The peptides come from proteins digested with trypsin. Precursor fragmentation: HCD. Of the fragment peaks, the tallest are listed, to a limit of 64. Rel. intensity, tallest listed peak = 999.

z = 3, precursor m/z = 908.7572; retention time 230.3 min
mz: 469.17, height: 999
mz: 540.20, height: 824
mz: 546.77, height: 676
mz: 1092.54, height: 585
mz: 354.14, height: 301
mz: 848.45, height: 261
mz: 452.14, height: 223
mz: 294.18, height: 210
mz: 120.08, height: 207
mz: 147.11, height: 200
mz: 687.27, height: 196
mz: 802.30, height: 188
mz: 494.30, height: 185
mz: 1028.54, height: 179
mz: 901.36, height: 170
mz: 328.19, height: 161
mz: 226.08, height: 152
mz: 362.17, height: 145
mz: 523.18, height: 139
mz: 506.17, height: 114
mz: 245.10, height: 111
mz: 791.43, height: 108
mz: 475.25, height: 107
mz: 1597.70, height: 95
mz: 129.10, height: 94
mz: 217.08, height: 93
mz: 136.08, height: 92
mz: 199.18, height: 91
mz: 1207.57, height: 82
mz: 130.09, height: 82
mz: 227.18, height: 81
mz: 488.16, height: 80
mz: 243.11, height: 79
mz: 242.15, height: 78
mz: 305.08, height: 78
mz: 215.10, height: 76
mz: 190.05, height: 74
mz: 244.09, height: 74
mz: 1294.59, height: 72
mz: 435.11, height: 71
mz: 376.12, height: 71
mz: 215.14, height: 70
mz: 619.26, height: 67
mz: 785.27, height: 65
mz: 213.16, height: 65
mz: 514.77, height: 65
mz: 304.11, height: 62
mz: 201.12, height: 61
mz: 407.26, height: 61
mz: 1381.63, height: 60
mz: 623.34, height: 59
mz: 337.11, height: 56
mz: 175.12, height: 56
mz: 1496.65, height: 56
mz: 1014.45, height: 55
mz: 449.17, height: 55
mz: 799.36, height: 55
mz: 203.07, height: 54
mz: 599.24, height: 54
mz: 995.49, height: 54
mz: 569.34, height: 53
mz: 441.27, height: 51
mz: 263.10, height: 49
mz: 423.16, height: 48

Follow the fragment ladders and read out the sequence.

With a charge of 3+, the precursor at m/z 908.7572 amounts to 2723.250 Da as a neutral molecule.

The y ladder begins at 19.018 (water plus a proton) and is read from the C-terminus:
y1 147.11: +128.09 = K
y2 294.18: +147.07 = F
y3 407.26: +113.08 = L/I
y4 494.30: +87.04 = S
y5 623.34: +129.04 = E
y7 791.43: +168.09 = a mass that would fit A + P
y8 848.45: +57.02 = G
y9 995.49: +147.04 = M(+15.99)
y10 1092.54: +97.05 = P
y11 1207.57: +115.03 = D
y12 1294.59: +87.02 = S
y13 1381.63: +87.04 = S
y14 1496.65: +115.02 = D
y15 1597.70: +101.05 = T
The gap from the last y ion to the whole peptide (MH+) is 1126.56, which corresponds to an open gap

b series, N-terminal end first, starting from the mass of a proton (1.007):
b ion 226.08: +225.07 = an open gap
b ion 354.14: +128.06 = Q
b ion 469.17: +115.03 = D
b ion 540.20: +71.03 = A
b ion 687.27: +147.07 = F
b ion 802.30: +115.03 = D
b ion 901.36: +99.06 = V
b ion 1014.45: +113.09 = L/I

Across the two ladders, b 1014.45 to the complement of y 1597.70: 113.11 = L/I

The steps fix <225.07>QDAFDVLLTDSSDPM(ox)G<168.09>ESLFK, where a mass stands for residues that they leave open. Leu and Ile weigh the same, so both are written L.

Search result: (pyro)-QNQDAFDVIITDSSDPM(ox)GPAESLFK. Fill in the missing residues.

225.07 = (pyro)-QN (calculated 225.075)
168.09 = PA (calculated 168.090)
Peptide mass: 2723.227 Da (calculated).

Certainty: high
Fragment ions:
ion	m/z
imm F	120.08
y1-H2O	129.10
y1-NH3	130.09
y1	147.11
int(II-CO)	199.18
int(SL)	201.12
int(DS)	203.07
int(VI)	213.16
int(DV)	215.10
int(IT)	215.14
int(TD)	217.08
b2	226.08
int(II)	227.18
int(NQ)	243.11
int(QD)	244.09
int(PM(ox))	245.10
int(FD)	263.10
y2	294.18
int(TDS)	304.11
int(DVI)	328.19
b3-NH3	337.11
b3	354.14
int(FDV)	362.17
y3	407.26
int(DVII)	441.27
int(DAFD)	449.17
b4-NH3	452.14
b4	469.17
int(FDVI)	475.25
y4	494.30
y10-CH4SO++	514.77
b5-NH3	523.18
b5	540.20
y10++	546.77
y5	623.34
b6	687.27
b7-NH3	785.27
y7	791.43
y15++	799.36
b7	802.30
y8	848.45
b8	901.36
y9	995.49
b9	1014.45
y10-CH4SO	1028.54
y10	1092.54
y11	1207.57
y12	1294.59
y13	1381.63
y14	1496.65
y15	1597.70